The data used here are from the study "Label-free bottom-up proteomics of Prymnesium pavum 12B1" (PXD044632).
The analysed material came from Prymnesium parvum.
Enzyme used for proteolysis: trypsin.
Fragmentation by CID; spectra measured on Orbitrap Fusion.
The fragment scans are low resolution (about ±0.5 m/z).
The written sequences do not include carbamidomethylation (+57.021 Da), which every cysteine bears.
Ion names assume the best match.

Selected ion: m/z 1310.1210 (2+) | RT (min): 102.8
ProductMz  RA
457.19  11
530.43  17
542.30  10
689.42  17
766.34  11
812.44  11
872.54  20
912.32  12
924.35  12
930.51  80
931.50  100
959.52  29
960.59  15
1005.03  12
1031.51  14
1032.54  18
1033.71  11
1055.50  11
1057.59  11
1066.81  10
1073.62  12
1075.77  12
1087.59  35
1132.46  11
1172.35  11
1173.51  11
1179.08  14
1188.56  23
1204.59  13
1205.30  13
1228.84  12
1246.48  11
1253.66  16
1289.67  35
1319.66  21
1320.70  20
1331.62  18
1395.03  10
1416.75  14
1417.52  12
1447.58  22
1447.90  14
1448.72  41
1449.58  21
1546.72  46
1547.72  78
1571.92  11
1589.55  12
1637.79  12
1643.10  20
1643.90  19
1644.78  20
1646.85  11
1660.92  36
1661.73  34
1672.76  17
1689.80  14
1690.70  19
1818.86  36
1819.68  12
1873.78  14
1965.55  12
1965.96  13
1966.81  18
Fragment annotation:
- 530.43: y4
- 930.51: y8
- 1031.51: y9
- 1132.46: y10
- 1447.58: y13
- 1546.72: y14
- 1073.62: b10
- 1172.35: b11
- 1416.75: b13
- 1689.80: b16
- 1873.78: b18
- 1055.50: b10-H2O
- 1672.76: b16-NH3
Candidates, best first:
- GISNADCELIVEDATTPSSELIER (confidence 90%)
Mods: only the fixed ones | Chemical formula: C108H179N29O44S | Theoretical neutral mass: 2618.2381 Da | Precursor mass error: -4.1 ppm | Species: Prymnesium parvum | Measured neutral mass: 2618.227 Da | Order not shown by the fragments: G1-I10, E12-D13, P17-S18, S19-E20, L21-R24